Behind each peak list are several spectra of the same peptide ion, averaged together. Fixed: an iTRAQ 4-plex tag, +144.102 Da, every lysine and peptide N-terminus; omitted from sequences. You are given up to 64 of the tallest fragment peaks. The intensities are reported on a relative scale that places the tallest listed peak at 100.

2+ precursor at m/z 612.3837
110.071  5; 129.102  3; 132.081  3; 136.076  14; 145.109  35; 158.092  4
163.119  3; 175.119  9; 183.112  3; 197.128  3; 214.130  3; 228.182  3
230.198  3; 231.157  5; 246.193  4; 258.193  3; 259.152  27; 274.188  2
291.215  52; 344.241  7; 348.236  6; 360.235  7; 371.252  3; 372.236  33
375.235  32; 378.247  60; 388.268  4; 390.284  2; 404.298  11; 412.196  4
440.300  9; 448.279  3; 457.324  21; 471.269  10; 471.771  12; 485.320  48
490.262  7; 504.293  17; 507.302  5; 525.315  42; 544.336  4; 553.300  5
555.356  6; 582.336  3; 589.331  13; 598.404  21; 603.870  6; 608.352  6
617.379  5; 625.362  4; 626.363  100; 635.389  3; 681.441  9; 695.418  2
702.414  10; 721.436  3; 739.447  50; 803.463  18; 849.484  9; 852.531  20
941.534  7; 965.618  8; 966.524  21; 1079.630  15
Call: NLLITFSK (secure)
PTMs: only the fixed ones; Elemental formula: C52[13C]6H98N12[15N]2O14; Theoretical neutral mass: 1222.7529 Da; Bond coverage: 7 of 7; Residues the ladder does not order: none
Assigned peaks: 291.215: y1 | 378.247: y2 | 525.315: y3 | 626.363: y4 | 739.447: y5 | 852.531: y6 | 965.618: y7 | 259.152: b1 | 372.236: b2 | 485.320: b3 | 598.404: b4 | 274.188: y1-NH3 | 360.235: y2-H2O | 507.302: y3-H2O | 608.352: y4-H2O | 721.436: y5-H2O | 681.441: b5-H2O | 231.157: a1 | 344.241: a2 | 457.324: a3 | 603.870: precursor-NH3²⁺ | 145.109: whole tag

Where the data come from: Source species: Plasmodium falciparum. The data were collected using HCD fragmentation.